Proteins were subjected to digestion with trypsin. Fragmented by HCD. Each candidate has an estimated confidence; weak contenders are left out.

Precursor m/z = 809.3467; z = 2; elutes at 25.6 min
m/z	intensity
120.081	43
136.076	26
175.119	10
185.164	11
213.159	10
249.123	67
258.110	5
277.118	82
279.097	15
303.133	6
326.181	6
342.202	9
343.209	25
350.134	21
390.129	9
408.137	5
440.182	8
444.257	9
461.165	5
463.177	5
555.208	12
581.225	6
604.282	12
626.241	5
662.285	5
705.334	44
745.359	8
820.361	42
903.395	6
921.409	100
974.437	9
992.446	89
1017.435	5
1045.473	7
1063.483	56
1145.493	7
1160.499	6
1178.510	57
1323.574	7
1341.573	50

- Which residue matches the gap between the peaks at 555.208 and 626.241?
  The spacing of 71.033 matches alanine (A), whose residue mass is 71.037.

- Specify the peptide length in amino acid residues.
  Residues: 14.

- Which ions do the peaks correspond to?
  175.119 [y1], 343.209 [y3], 444.257 [y4], 604.282 [y5], 705.334 [y6], 820.361 [y7], 921.409 [y8], 992.446 [y9], 1063.483 [y10], 1178.510 [y11], 1341.573 [y12], 277.118 [b2], 440.182 [b3], 555.208 [b4], 626.241 [b5], 326.181 [y3-NH3], 903.395 [y8-H2O], 974.437 [y9-H2O], 1045.473 [y10-H2O], 1160.499 [y11-H2O], 1323.574 [y12-H2O], 662.285 [y12-H2O²⁺], 249.123 [a2], 258.110 [int. DAA], 279.097 [int. YD], 350.134 [int. YDA], 390.129 [int. EYD-H2O], 408.137 [int. EYD], 120.081 [immonium F], 136.076 [immonium Y]

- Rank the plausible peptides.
  1. FEYDAATDTC[+57.0215]TPAR [firm]

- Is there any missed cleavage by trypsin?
  It has none.

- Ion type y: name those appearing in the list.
  y1, y3, y4, y5, y6, y7, y8, y9, y10, y11 and y12.

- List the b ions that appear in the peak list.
  b2, b3, b4 and b5.